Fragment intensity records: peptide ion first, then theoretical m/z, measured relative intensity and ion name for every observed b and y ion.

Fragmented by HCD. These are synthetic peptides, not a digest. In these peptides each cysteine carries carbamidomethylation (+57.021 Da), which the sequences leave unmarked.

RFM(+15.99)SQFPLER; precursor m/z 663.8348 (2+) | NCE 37
m/z:175.119 h:100.0 annotation:y(1)
m/z:304.162 h:5.2 annotation:y(2)
m/z:333.655 h:2.4 annotation:b(5)^2
m/z:407.189 h:3.0 annotation:b(6)^2
m/z:417.246 h:1.0 annotation:y(3)
m/z:451.212 h:1.5 annotation:b(3)
m/z:514.298 h:20.5 annotation:y(4)
m/z:538.244 h:1.2 annotation:b(4)
m/z:661.367 h:12.0 annotation:y(5)
m/z:666.303 h:10.7 annotation:b(5)
m/z:789.425 h:16.0 annotation:y(6)
m/z:813.371 h:23.3 annotation:b(6)
m/z:876.457 h:17.6 annotation:y(7)
m/z:1023.493 h:4.8 annotation:y(8)
m/z:1023.508 h:4.8 annotation:b(8)
m/z:1152.551 h:3.7 annotation:b(9)
m/z:1170.561 h:2.8 annotation:y(9)

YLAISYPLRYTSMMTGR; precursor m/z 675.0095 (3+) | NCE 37
m/z:175.119 h:10.2 annotation:y(1)
m/z:232.140 h:3.4 annotation:y(2)
m/z:277.155 h:52.0 annotation:b(2)
m/z:333.188 h:2.6 annotation:y(3)
m/z:348.192 h:17.2 annotation:b(3)
m/z:464.229 h:3.1 annotation:y(4)
m/z:551.760 h:1.9 annotation:y(9)^2
m/z:595.269 h:3.0 annotation:y(5)
m/z:608.302 h:1.4 annotation:y(10)^2
m/z:656.829 h:20.9 annotation:y(11)^2
m/z:682.301 h:5.4 annotation:y(6)
m/z:738.360 h:12.7 annotation:y(12)^2
m/z:780.400 h:0.4 annotation:b(13)^2
m/z:781.876 h:55.8 annotation:y(13)^2
m/z:783.349 h:8.3 annotation:y(7)
m/z:838.418 h:30.9 annotation:y(14)^2
m/z:873.937 h:100.0 annotation:y(15)^2
m/z:930.479 h:10.3 annotation:y(16)^2
m/z:946.412 h:14.8 annotation:y(8)
m/z:1312.650 h:0.4 annotation:y(11)

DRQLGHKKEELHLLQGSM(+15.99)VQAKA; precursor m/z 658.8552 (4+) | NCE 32
m/z:218.150 h:24.0 annotation:y(2)
m/z:272.135 h:2.9 annotation:b(2)
m/z:289.187 h:12.3 annotation:y(3)
m/z:354.183 h:8.4 annotation:b(6)^2
m/z:417.246 h:8.1 annotation:y(4)
m/z:418.230 h:36.6 annotation:b(7)^2
m/z:482.278 h:32.7 annotation:b(8)^2
m/z:491.264 h:100.0 annotation:b(12)^3
m/z:516.314 h:4.4 annotation:y(5)
m/z:528.958 h:90.6 annotation:b(13)^3
m/z:566.653 h:57.5 annotation:b(14)^3
m/z:570.299 h:19.5 annotation:b(5)
m/z:609.339 h:27.7 annotation:b(15)^3
m/z:611.320 h:13.0 annotation:b(10)^2
m/z:628.346 h:15.4 annotation:b(16)^3
m/z:642.687 h:4.7 annotation:y(17)^3
m/z:649.848 h:13.1 annotation:y(12)^2
m/z:657.357 h:18.4 annotation:b(17)^3
m/z:663.349 h:4.7 annotation:y(6)
m/z:667.862 h:12.7 annotation:b(11)^2
m/z:706.369 h:34.4 annotation:b(18)^3
m/z:707.358 h:27.4 annotation:b(6)
m/z:736.392 h:49.8 annotation:b(12)^2
m/z:739.392 h:11.4 annotation:b(19)^3
m/z:750.381 h:6.3 annotation:y(7)
m/z:782.078 h:11.0 annotation:b(20)^3
m/z:792.934 h:19.5 annotation:b(13)^2
m/z:805.757 h:7.6 annotation:b(21)^3
m/z:807.403 h:30.1 annotation:y(8)
m/z:835.453 h:12.5 annotation:b(7)
m/z:849.476 h:24.5 annotation:b(14)^2
m/z:899.480 h:7.1 annotation:y(16)^2
m/z:913.505 h:8.1 annotation:b(15)^2
m/z:935.461 h:18.9 annotation:y(9)
m/z:985.532 h:7.5 annotation:b(17)^2
m/z:1048.546 h:11.6 annotation:y(10)
m/z:1059.050 h:5.9 annotation:b(18)^2
m/z:1161.630 h:4.4 annotation:y(11)

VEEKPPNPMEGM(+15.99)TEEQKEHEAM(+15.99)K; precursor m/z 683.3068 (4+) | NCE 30
m/z:147.113 h:5.4 annotation:y(1)
m/z:229.118 h:73.5 annotation:b(2)
m/z:294.148 h:3.6 annotation:y(2)
m/z:358.161 h:16.9 annotation:b(3)
m/z:365.185 h:12.7 annotation:y(3)
m/z:397.706 h:4.4 annotation:b(7)^2
m/z:446.232 h:20.5 annotation:b(8)^2
m/z:494.228 h:5.3 annotation:y(4)
m/z:508.745 h:3.1 annotation:y(8)^2
m/z:527.229 h:3.0 annotation:y(13)^3
m/z:631.287 h:12.3 annotation:y(5)
m/z:646.274 h:93.8 annotation:y(16)^3
m/z:684.289 h:5.3 annotation:y(17)^3
m/z:688.312 h:5.2 annotation:y(11)^2
m/z:748.991 h:100.0 annotation:y(19)^3
m/z:760.329 h:5.1 annotation:y(6)
m/z:790.340 h:18.5 annotation:y(13)^2
m/z:791.689 h:26.5 annotation:y(20)^3
m/z:794.404 h:54.2 annotation:b(7)
m/z:834.703 h:43.5 annotation:y(21)^3
m/z:854.861 h:45.0 annotation:y(14)^2
m/z:877.717 h:44.3 annotation:y(22)^3
m/z:968.908 h:33.9 annotation:y(16)^2
m/z:1074.456 h:16.4 annotation:y(18)^2
m/z:1122.982 h:46.7 annotation:y(19)^2

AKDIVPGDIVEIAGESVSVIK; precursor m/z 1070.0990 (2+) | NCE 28
m/z:147.113 h:1.4 annotation:y(1)
m/z:200.139 h:9.6 annotation:b(2)
m/z:260.197 h:4.8 annotation:y(2)
m/z:315.166 h:17.3 annotation:b(3)
m/z:359.265 h:1.0 annotation:y(3)
m/z:428.250 h:25.0 annotation:b(4)
m/z:446.297 h:4.8 annotation:y(4)
m/z:527.319 h:98.4 annotation:b(5)
m/z:545.366 h:0.9 annotation:y(5)
m/z:624.372 h:3.4 annotation:b(6)
m/z:632.398 h:5.0 annotation:y(6)
m/z:672.393 h:2.8 annotation:y(13)^2
m/z:754.404 h:0.8 annotation:b(15)^2
m/z:761.440 h:1.4 annotation:y(7)
m/z:796.420 h:7.6 annotation:b(8)
m/z:806.943 h:14.9 annotation:y(16)^2
m/z:818.462 h:9.6 annotation:y(8)
m/z:856.477 h:8.5 annotation:y(17)^2
m/z:889.499 h:11.1 annotation:y(9)
m/z:890.970 h:2.2 annotation:b(18)^2
m/z:909.504 h:7.7 annotation:b(9)
m/z:997.046 h:1.2 annotation:b(20)^2
m/z:1002.583 h:5.3 annotation:y(10)
m/z:1008.572 h:4.3 annotation:b(10)
m/z:1131.626 h:8.2 annotation:y(11)
m/z:1137.615 h:3.5 annotation:b(11)
m/z:1230.694 h:8.3 annotation:y(12)
m/z:1250.699 h:5.1 annotation:b(12)
m/z:1321.736 h:2.1 annotation:b(13)
m/z:1343.778 h:7.4 annotation:y(13)
m/z:1458.805 h:1.4 annotation:y(14)
m/z:1507.800 h:0.9 annotation:b(15)
m/z:1515.826 h:3.4 annotation:y(15)
m/z:1594.832 h:1.1 annotation:b(16)
m/z:1612.879 h:100.0 annotation:y(16)
m/z:1711.948 h:6.7 annotation:y(17)

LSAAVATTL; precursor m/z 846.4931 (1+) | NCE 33
m/z:132.102 h:1.2 annotation:y(1)
m/z:201.123 h:9.8 annotation:b(2)
m/z:233.150 h:18.1 annotation:y(2)
m/z:272.160 h:53.8 annotation:b(3)
m/z:334.197 h:6.6 annotation:y(3)
m/z:343.198 h:100.0 annotation:b(4)
m/z:405.234 h:2.3 annotation:y(4)
m/z:442.266 h:33.6 annotation:b(5)
m/z:504.303 h:1.7 annotation:y(5)
m/z:513.303 h:12.4 annotation:b(6)
m/z:614.351 h:4.4 annotation:b(7)
m/z:715.398 h:1.8 annotation:b(8)

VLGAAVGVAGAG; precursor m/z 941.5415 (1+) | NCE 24
m/z:147.076 h:0.2 annotation:y(2)
m/z:204.098 h:1.1 annotation:y(3)
m/z:213.160 h:0.7 annotation:b(2)
m/z:270.181 h:1.6 annotation:b(3)
m/z:275.135 h:5.1 annotation:y(4)
m/z:341.218 h:4.8 annotation:b(4)
m/z:374.203 h:1.8 annotation:y(5)
m/z:412.255 h:37.2 annotation:b(5)
m/z:431.225 h:21.8 annotation:y(6)
m/z:511.324 h:56.8 annotation:b(6)
m/z:530.293 h:32.5 annotation:y(7)
m/z:568.345 h:77.5 annotation:b(7)
m/z:601.330 h:13.2 annotation:y(8)
m/z:667.414 h:100.0 annotation:b(8)
m/z:672.367 h:2.6 annotation:y(9)
m/z:729.389 h:9.8 annotation:y(10)
m/z:738.451 h:72.9 annotation:b(9)
m/z:795.472 h:38.0 annotation:b(10)
m/z:842.473 h:0.9 annotation:y(11)
m/z:866.509 h:63.7 annotation:b(11)

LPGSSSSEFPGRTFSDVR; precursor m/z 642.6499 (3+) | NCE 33
m/z:175.119 h:7.5 annotation:y(1)
m/z:211.144 h:4.9 annotation:b(2)
m/z:268.166 h:1.7 annotation:b(3)
m/z:274.187 h:100.0 annotation:y(2)
m/z:355.198 h:1.2 annotation:b(4)
m/z:517.773 h:5.4 annotation:y(9)^2
m/z:591.307 h:10.2 annotation:y(10)^2
m/z:623.315 h:0.6 annotation:y(5)
m/z:655.828 h:2.8 annotation:y(11)^2
m/z:699.344 h:7.3 annotation:y(12)^2
m/z:724.362 h:1.4 annotation:y(6)
m/z:742.860 h:13.5 annotation:y(13)^2
m/z:745.336 h:1.4 annotation:b(8)
m/z:786.376 h:16.1 annotation:y(14)^2
m/z:826.881 h:6.4 annotation:b(16)^2
m/z:829.892 h:23.4 annotation:y(15)^2
m/z:858.403 h:80.3 annotation:y(16)^2
m/z:892.405 h:0.5 annotation:b(9)
m/z:906.929 h:22.1 annotation:y(17)^2

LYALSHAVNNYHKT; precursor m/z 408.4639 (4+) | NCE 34
m/z:120.066 h:17.7 annotation:y(1)
m/z:248.160 h:100.0 annotation:y(2)
m/z:277.155 h:24.9 annotation:b(2)
m/z:348.192 h:7.0 annotation:b(3)
m/z:361.849 h:6.1 annotation:y(9)^3
m/z:385.219 h:75.0 annotation:y(3)
m/z:388.688 h:6.6 annotation:y(6)^2
m/z:390.860 h:8.7 annotation:y(10)^3
m/z:473.741 h:15.2 annotation:y(8)^2
m/z:542.270 h:50.2 annotation:y(9)^2
m/z:548.283 h:16.1 annotation:y(4)
m/z:585.786 h:55.2 annotation:y(10)^2
m/z:642.328 h:22.9 annotation:y(11)^2
m/z:662.326 h:18.2 annotation:y(5)
m/z:677.847 h:24.9 annotation:y(12)^2
m/z:756.391 h:26.1 annotation:b(13)^2
m/z:776.369 h:38.7 annotation:y(6)
m/z:875.437 h:38.4 annotation:y(7)
m/z:946.474 h:60.7 annotation:y(8)
m/z:1083.533 h:7.6 annotation:y(9)
m/z:1170.565 h:9.3 annotation:y(10)

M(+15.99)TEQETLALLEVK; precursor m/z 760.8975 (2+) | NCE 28
m/z:147.113 h:17.6 annotation:y(1)
m/z:246.181 h:32.9 annotation:y(2)
m/z:249.090 h:100.0 annotation:b(2)
m/z:375.224 h:33.1 annotation:y(3)
m/z:378.133 h:32.3 annotation:b(3)
m/z:488.308 h:38.9 annotation:y(4)
m/z:506.192 h:13.6 annotation:b(4)
m/z:572.335 h:4.1 annotation:y(10)^2
m/z:601.392 h:39.3 annotation:y(5)
m/z:635.234 h:14.1 annotation:b(5)
m/z:672.429 h:52.6 annotation:y(6)
m/z:736.282 h:5.4 annotation:b(6)
m/z:785.513 h:33.1 annotation:y(7)
m/z:849.366 h:4.6 annotation:b(7)
m/z:886.561 h:66.7 annotation:y(8)
m/z:920.403 h:9.3 annotation:b(8)
m/z:1015.603 h:59.4 annotation:y(9)
m/z:1033.487 h:5.4 annotation:b(9)
m/z:1143.662 h:59.0 annotation:y(10)
m/z:1146.571 h:1.8 annotation:b(10)
m/z:1272.705 h:42.2 annotation:y(11)
m/z:1373.752 h:13.0 annotation:y(12)

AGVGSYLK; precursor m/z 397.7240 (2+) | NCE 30
m/z:129.066 h:16.0 annotation:b(2)
m/z:147.113 h:36.4 annotation:y(1)
m/z:228.134 h:5.8 annotation:b(3)
m/z:260.197 h:17.3 annotation:y(2)
m/z:285.156 h:2.3 annotation:b(4)
m/z:333.695 h:6.8 annotation:y(6)^2
m/z:423.260 h:7.9 annotation:y(3)
m/z:510.292 h:12.8 annotation:y(4)
m/z:567.314 h:100.0 annotation:y(5)
m/z:666.382 h:22.6 annotation:y(6)
m/z:723.404 h:41.8 annotation:y(7)

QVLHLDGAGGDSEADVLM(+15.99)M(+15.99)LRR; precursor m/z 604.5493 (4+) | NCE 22
m/z:175.119 h:1.5 annotation:y(1)
m/z:228.134 h:19.4 annotation:b(2)
m/z:296.184 h:2.1 annotation:b(5)^2
m/z:353.698 h:9.1 annotation:b(6)^2
m/z:382.208 h:7.5 annotation:b(7)^2
m/z:417.727 h:25.1 annotation:b(8)^2
m/z:426.233 h:3.8 annotation:y(6)^2
m/z:446.238 h:16.8 annotation:b(9)^2
m/z:451.560 h:13.5 annotation:y(11)^3
m/z:474.749 h:7.5 annotation:b(10)^2
m/z:475.767 h:5.7 annotation:y(7)^2
m/z:478.277 h:4.8 annotation:b(4)
m/z:489.903 h:7.9 annotation:y(12)^3
m/z:508.910 h:6.9 annotation:y(13)^3
m/z:527.917 h:48.9 annotation:y(14)^3
m/z:532.262 h:42.5 annotation:b(11)^2
m/z:533.281 h:29.2 annotation:y(8)^2
m/z:551.596 h:9.9 annotation:y(15)^3
m/z:568.799 h:78.9 annotation:y(9)^2
m/z:570.603 h:4.4 annotation:y(16)^3
m/z:575.778 h:12.1 annotation:b(12)^2
m/z:591.361 h:3.5 annotation:b(5)
m/z:633.321 h:46.7 annotation:y(10)^2
m/z:640.299 h:8.4 annotation:b(13)^2
m/z:676.837 h:81.6 annotation:y(11)^2
m/z:692.326 h:9.2 annotation:y(19)^3
m/z:706.388 h:14.5 annotation:b(6)
m/z:730.021 h:42.1 annotation:y(20)^3
m/z:734.350 h:49.0 annotation:y(12)^2
m/z:762.861 h:54.5 annotation:y(13)^2
m/z:763.044 h:35.9 annotation:y(21)^3
m/z:782.866 h:6.0 annotation:b(16)^2
m/z:791.372 h:100.0 annotation:y(14)^2
m/z:834.447 h:39.2 annotation:b(8)
m/z:855.401 h:10.2 annotation:y(16)^2
m/z:891.468 h:11.2 annotation:b(9)
m/z:912.914 h:4.3 annotation:y(17)^2
m/z:912.925 h:4.3 annotation:b(18)^2
m/z:948.490 h:5.5 annotation:b(10)
m/z:1063.517 h:4.9 annotation:b(11)

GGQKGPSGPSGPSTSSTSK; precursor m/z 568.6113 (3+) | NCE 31
m/z:234.145 h:9.8 annotation:y(2)
m/z:335.193 h:9.5 annotation:y(3)
m/z:397.698 h:100.0 annotation:y(8)^2
m/z:426.209 h:38.4 annotation:y(9)^2
m/z:427.212 h:10.5 annotation:b(10)^2
m/z:455.723 h:12.6 annotation:b(11)^2
m/z:469.725 h:16.7 annotation:y(10)^2
m/z:509.257 h:18.2 annotation:y(5)
m/z:610.304 h:42.0 annotation:y(6)
m/z:685.321 h:8.2 annotation:b(16)^2
m/z:697.336 h:49.7 annotation:y(7)
m/z:731.363 h:16.1 annotation:y(16)^2
m/z:766.384 h:54.4 annotation:b(9)
m/z:794.389 h:68.7 annotation:y(8)
m/z:795.392 h:19.9 annotation:y(17)^2
m/z:851.411 h:32.9 annotation:y(9)
m/z:853.416 h:31.9 annotation:b(10)
m/z:910.438 h:40.6 annotation:b(11)
m/z:938.443 h:11.0 annotation:y(10)
m/z:1179.549 h:13.5 annotation:y(13)